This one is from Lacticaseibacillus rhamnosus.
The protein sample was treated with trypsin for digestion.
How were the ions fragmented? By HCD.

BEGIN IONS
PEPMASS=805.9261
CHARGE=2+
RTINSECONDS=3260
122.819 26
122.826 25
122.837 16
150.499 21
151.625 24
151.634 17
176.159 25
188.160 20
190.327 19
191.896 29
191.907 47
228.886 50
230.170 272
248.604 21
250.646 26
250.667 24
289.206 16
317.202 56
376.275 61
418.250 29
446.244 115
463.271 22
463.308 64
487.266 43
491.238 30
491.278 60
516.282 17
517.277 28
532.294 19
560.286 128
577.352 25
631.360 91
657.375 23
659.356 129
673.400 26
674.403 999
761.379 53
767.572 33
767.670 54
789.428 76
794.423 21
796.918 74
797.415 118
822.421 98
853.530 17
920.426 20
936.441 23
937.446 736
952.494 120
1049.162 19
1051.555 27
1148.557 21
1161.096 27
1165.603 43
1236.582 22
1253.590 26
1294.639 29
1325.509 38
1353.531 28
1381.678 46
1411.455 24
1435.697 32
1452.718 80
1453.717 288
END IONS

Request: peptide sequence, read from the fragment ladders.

The precursor has m/z 805.9261 and charge 2+, which gives a neutral mass of 1609.838 Da.

Here is the y series, read from the C-terminus and starting from water plus a proton (19.018):
y1 376.275: +357.257 = K(+229.16)
y2 463.308: +87.033 = S
y3 577.352: +114.044 = N
y4 674.403: +97.051 = P
y5 789.428: +115.025 = D
y6 952.494: +163.066 = Y
y7 1051.555: +99.061 = V
y8 1165.603: +114.048 = N
y9 1294.639: +129.036 = E
From the last y ion to the whole peptide (MH+): 316.21 = S with the terminal +229.16

Starting from a proton (1.007), the b series reads from the N-terminus:
b1 317.202: +316.195 = S with the terminal +229.16
b2 446.244: +129.042 = E
b3 560.286: +114.042 = N
b4 659.356: +99.070 = V
b5 822.421: +163.065 = Y
b6 937.446: +115.025 = D

Calculated mass 1609.835 Da; matched peptide (+229.16)-SENVYDPNSK(+229.16).

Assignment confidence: very high
Fragment matches: 230.17: cleaved tag, 289.21: a(1), 317.20: b(1), 376.28: y(1), 418.25: a(2), 446.24: b(2), 463.31: y(2), 517.28: y(7)-H2O++, 532.29: a(3), 560.29: b(3), 577.35: y(3), 631.36: a(4), 657.38: y(4)-NH3, 659.36: b(4), 674.40: y(4), 789.43: y(5), 794.42: a(5), 796.92: prec-H2O++, 797.42: prec-NH3++, 822.42: b(5), 920.43: b(6)-NH3, 937.45: b(6), 952.49: y(6), 1051.56: y(7), 1165.60: y(8), 1294.64: y(9)